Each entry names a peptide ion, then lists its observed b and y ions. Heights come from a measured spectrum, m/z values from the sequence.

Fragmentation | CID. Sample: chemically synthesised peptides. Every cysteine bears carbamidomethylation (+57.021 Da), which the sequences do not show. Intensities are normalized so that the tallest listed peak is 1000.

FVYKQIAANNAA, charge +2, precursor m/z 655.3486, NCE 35
<247.144, 20> b2
<275.135, 20> y3
<389.178, 70> y4
<410.207, 30> b3
<425.745, 10> b7²⁺
<460.215, 100> y5
<461.263, 10> b8²⁺
<518.285, 20> b9²⁺
<531.252, 170> y6
<532.280, 110> y10²⁺
<538.302, 230> b4
<575.306, 220> b10²⁺
<610.825, 1000> b11²⁺
<644.336, 30> y7
<666.361, 30> b5
<772.395, 20> y8
<779.445, 250> b6
<850.482, 250> b7
<900.490, 30> y9
<921.519, 230> b8
<1035.562, 80> b9
<1063.553, 60> y10

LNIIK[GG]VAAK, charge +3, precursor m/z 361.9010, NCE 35
<147.113, 70> y1
<194.631, 30> y4²⁺
<218.150, 180> y2
<228.134, 390> b2
<289.187, 470> y3
<315.700, 1000> y5²⁺
<341.218, 440> b3
<348.724, 250> b5²⁺
<372.242, 530> y6²⁺
<388.255, 550> y4
<398.258, 60> b6²⁺
<428.784, 860> y7²⁺
<433.777, 80> b7²⁺
<454.302, 400> b4
<469.295, 50> b8²⁺
<485.806, 630> y8²⁺
<630.393, 60> y5
<696.440, 60> b5
<743.477, 30> y6

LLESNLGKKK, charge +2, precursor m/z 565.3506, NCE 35
<227.175, 230> b2
<275.208, 80> y2
<344.229, 10> y6²⁺
<356.218, 70> b3
<387.745, 40> y7²⁺
<403.303, 40> y3
<428.250, 10> b8²⁺
<443.250, 360> b4
<452.267, 420> y8²⁺
<460.324, 170> y4
<492.298, 70> b9²⁺
<508.809, 540> y9²⁺
<557.293, 790> b5
<573.408, 60> y5
<670.377, 110> b6
<687.451, 140> y6
<727.398, 40> b7
<774.483, 610> y7
<855.493, 130> b8
<903.526, 1000> y8
<983.588, 480> b9
<1016.610, 50> y9